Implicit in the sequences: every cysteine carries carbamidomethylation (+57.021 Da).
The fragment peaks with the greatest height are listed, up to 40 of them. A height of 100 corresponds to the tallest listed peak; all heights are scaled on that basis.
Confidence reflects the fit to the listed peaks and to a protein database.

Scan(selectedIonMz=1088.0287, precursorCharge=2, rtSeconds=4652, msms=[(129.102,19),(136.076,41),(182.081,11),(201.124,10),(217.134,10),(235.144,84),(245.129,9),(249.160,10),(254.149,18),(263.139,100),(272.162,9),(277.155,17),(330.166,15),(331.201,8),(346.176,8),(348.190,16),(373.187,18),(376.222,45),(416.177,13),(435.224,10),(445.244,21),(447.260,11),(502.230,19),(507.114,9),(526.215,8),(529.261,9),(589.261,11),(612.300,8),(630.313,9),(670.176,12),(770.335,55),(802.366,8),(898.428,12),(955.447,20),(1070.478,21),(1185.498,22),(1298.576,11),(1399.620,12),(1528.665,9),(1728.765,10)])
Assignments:
182.081: y1+ +Y
526.215: y4+ +QES
770.335: y6+ +PF
898.428: y7+ +K
955.447: y8+ +G
1070.478: y9+ +N[Deamidated]
1185.498: y10+ +D
1298.576: y11+ +L
1399.620: y12+ +T
1528.665: y13+ +E
1728.765: y15+ +SL
263.139: b2+ +VY
376.222: b3+ +L
447.260: b4+ +A
245.129: b2-H2O+
235.144: a2+
201.124: int SL
249.160: int YL-CO
254.149: int LAS-H2O
272.162: int LAS
277.155: int YL
330.166: int SLE
348.190: int YLA
373.187: int PFQ
416.177: int DN[Deamidated]GK
435.224: int YLAS
502.230: int PFQE
589.261: int PFQES
136.076: immonium Y
Likeliest peptide: VYLASLETLDN[Deamidated]GKPFQESY [secure, 99%]
Backbone bonds with an ion: 13 of 18
Source protein: Aldehyde dehydrogenase X, mitochondrial (ALDH1B1, P30837)
Protein positions: 117-135
Precursor neutral mass: 2174.043 Da
Stretches of unproven order: V1-Y2, S5-L6, P14-F15, Q16-S18

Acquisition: Sample: Homo sapiens. Recorded for this sample: clinical group: histologically normal; time: adult; material: urinary bladder; extract: basic reversed-phase peptide fractionation; method: basic reversed-phase fractionation, LTQ Orbitrap Elite; fraction: 13. The technique used to fragment the peptides was HCD.